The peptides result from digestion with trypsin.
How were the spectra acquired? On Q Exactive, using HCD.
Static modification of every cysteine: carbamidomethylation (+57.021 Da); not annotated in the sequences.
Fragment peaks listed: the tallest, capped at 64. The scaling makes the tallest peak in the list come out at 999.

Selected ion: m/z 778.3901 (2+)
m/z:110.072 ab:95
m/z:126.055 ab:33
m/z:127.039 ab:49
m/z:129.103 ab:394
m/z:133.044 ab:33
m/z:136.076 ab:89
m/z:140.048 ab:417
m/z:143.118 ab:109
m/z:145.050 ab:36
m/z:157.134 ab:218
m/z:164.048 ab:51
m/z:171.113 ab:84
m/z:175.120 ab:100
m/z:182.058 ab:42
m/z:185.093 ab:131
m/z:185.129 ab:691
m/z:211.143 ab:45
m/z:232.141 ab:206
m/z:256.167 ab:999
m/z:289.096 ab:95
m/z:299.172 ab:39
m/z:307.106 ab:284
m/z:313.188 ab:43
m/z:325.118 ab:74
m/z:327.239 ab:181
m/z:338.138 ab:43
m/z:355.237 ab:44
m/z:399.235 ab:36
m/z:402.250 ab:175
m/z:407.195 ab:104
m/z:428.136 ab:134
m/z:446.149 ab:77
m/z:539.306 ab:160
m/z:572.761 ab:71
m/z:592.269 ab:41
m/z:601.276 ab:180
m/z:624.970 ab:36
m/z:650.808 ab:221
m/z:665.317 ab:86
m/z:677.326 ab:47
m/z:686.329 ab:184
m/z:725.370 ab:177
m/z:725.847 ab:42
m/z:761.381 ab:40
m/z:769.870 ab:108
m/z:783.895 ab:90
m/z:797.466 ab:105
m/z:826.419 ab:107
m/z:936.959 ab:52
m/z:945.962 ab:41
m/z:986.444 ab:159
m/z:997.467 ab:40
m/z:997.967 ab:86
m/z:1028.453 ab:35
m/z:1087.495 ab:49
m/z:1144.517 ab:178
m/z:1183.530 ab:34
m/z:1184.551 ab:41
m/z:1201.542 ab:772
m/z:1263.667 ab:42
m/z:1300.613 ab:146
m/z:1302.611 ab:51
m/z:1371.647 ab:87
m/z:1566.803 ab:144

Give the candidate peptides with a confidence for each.
ALAVGGTCTGEHGIGR, 99%

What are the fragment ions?
110.072 imm H | 133.044 imm C(cam) | 143.118 int AV-CO | 157.134 a2 | 171.113 int AV | 175.120 y1 | 185.129 b2 | 232.141 y2 | 256.167 b3 | 327.239 a4 | 355.237 b4 | 402.250 y4 | 539.306 y5 | 572.761 y11²⁺ | 592.269 y12-H2O²⁺ | 601.276 y12²⁺ | 650.808 y13²⁺ | 677.326 y14-H2O²⁺ | 686.329 y14²⁺ | 725.370 y7 | 769.870 parent-NH3²⁺ | 826.419 y8 | 986.444 y9 | 1087.495 y10 | 1144.517 y11 | 1183.530 y12-H2O | 1201.542 y12 | 1300.613 y13 | 1371.647 y14

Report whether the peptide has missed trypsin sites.
No.

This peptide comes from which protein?
Probable D-lactate dehydrogenase, mitochondrial (NEMVEDRAFT_v1g173328, A7SQV7), residues 440 to 455.